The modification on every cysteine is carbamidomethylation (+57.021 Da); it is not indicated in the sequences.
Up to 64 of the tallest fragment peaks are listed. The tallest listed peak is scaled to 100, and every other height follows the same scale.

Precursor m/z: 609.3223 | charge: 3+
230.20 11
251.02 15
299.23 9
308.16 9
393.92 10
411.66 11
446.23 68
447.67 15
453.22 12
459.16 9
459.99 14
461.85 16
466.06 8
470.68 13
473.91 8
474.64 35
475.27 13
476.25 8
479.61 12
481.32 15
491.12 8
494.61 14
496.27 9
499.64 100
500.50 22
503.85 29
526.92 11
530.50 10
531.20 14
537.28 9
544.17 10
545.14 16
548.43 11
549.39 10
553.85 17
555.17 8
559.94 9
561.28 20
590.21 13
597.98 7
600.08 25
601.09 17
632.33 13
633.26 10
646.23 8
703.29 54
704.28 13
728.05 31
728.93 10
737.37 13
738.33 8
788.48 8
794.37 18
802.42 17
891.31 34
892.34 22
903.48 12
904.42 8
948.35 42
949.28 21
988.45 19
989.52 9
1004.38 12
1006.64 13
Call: LHIGHTYTTVAADAISR
Estimated probability: 99%
Other candidates: none close
Modified residues: none
Share of listed intensity explained: 26%
Backbone bonds with an ion: 8 of 16
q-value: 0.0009
Species: Filifactor alocis
Measured neutral mass: 1824.945 Da
Residues whose order the peaks leave open: L1-H2, I3-Y7, A14-R17
Identified fragments: 446.23: y4 | 561.28: y5 | 632.33: y6 | 703.29: y7 | 802.42: y8 | 903.48: y9 | 788.48: y15(2+) | 411.66: b7(2+) | 597.98: b11(2+) | 453.22: b8-18(2+) | 503.85: b9-18(2+) | 794.37: a7 | 704.28: y7 iso1 | 904.42: y9 iso1

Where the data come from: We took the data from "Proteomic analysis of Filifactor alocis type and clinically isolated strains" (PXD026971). The sample comes from Filifactor alocis. Plate-grown cells (FAA, anaerobic, 3 days) suspended in PBS, digested with PreOmics iST kit; nano-LC C18 (EASY-Spray) 110 min gradient, Orbitrap Fusion DDA, HCD ion trap MS/MS; pooled reference sample for Progenesis label-free quantification. Sample conditions: material: cells; medium: fastidious anaerobe agar; time: 3 days; extract: tryptic digest (PreOmics iST). Cleaved with trypsin. Peptides were fragmented with HCD and the spectra were recorded on Orbitrap Fusion. Fragment m/z values are accurate only to about 0.5.